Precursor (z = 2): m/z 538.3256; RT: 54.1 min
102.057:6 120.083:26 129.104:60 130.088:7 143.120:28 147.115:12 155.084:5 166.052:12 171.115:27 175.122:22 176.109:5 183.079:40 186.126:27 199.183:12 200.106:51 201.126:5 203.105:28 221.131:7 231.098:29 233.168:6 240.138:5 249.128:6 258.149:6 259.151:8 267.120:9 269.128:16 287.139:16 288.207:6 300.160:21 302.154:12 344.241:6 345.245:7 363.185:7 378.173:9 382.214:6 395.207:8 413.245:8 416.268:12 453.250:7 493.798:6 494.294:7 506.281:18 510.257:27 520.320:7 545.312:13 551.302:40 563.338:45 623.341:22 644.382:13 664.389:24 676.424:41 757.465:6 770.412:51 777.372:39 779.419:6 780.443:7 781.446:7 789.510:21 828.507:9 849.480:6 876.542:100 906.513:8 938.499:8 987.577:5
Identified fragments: {"imm. F": 120.083, "y1+": 175.122, "b2-NH3+": 183.079, "b2+": 200.106, "SL internal": 201.126, "b3-H2O+": 269.128, "b3+": 287.139, "y2+": 288.207, "b4-H2O+": 382.214, "y3+": 416.268, "y8-H2O++": 493.798, "y8-NH3++": 494.294, "y4+": 563.338, "y5+": 676.424, "y6+": 789.510, "y7+": 876.542, "y8-NH3+": 987.577}
Sequence: AQSLLFQLR, 99%
Modifications: none
Molecular formula: C49H82N14O13
Monoisotopic mass: 1074.6186 Da
Precursor error: +16.8 ppm
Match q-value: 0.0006
Stretches of unproven order: A1-Q2
Probably mixed in: FTALVVVGDR (2+, m/z 538.82): b2+ 249.128, y5+ 545.312, y6+ 644.382, y7+ 757.465, y8+ 828.507

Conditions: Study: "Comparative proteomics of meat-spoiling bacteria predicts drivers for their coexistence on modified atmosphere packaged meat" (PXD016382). Sample conditions: material: bacterial cells; medium: meat simulation medium; time: exponential growth phase. Protease for the digest: trypsin. Fragment spectra were generated by HCD and measured on Q Exactive HF-X.